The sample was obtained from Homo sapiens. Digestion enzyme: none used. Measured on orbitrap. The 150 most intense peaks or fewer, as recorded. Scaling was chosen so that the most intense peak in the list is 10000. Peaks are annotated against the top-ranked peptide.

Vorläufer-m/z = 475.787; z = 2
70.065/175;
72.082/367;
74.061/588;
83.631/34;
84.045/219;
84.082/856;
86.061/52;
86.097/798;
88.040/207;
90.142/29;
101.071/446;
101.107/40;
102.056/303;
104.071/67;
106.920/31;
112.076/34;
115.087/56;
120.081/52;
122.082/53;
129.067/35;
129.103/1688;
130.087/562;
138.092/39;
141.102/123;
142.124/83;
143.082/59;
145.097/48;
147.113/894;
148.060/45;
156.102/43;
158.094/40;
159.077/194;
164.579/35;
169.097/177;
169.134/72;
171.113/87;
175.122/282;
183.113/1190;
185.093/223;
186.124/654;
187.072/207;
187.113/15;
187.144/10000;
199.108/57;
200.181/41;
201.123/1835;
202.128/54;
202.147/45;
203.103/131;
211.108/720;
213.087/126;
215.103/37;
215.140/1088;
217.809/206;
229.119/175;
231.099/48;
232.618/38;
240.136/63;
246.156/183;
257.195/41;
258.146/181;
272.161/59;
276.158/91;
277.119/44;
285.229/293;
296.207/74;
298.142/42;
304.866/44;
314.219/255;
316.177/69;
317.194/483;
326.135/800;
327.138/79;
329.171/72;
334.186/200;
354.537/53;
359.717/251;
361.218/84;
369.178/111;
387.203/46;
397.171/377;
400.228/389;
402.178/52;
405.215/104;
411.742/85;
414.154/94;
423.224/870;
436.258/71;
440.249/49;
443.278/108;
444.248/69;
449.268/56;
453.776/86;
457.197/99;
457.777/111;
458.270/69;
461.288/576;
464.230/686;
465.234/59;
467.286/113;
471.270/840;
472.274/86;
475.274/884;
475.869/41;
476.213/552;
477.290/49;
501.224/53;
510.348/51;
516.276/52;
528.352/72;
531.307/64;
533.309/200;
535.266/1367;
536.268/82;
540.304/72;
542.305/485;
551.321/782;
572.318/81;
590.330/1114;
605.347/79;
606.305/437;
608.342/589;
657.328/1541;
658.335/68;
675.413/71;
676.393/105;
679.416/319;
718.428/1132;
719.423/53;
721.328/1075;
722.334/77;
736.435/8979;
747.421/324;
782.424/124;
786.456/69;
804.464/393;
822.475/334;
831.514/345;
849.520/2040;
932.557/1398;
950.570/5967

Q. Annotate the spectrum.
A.
mz,ion
147.113,y1+
276.158,y2+
423.224,y3+
551.321,y4+
679.416,y5+
736.435,y6+
849.520,y7+
215.140,b2+
272.161,b3+
528.352,b5+
804.464,b7+
129.103,y1-H2O+
130.087,y1-NH3+
258.146,y2-H2O+
405.215,y3-H2O+
533.309,y4-H2O+
718.428,y6-H2O+
359.717,y6-H2O++
831.514,y7-H2O+
786.456,b7-H2O+
74.061,a1+
187.144,a2+
950.570,precursor+
171.113,internal IG
186.124,internal GK
257.195,internal KK
277.119,internal FE
314.219,internal GKK
461.288,internal GKKF
84.045,immonium E-H2O
84.082,immonium K-NH3
86.097,immonium L/I
101.107,immonium K
102.056,immonium E
120.081,immonium F

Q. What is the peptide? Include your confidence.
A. TIGKKFEK
How sure: 0.99
Competing matches: none
Likely interfering peptide: EVDAAM[+15.9949]AAR [z=2] - b2+ 229.119, y2+ 246.156, y3+ 317.194, y4+ 464.230, y5+ 535.266, y6+ 606.305, y7+ 721.328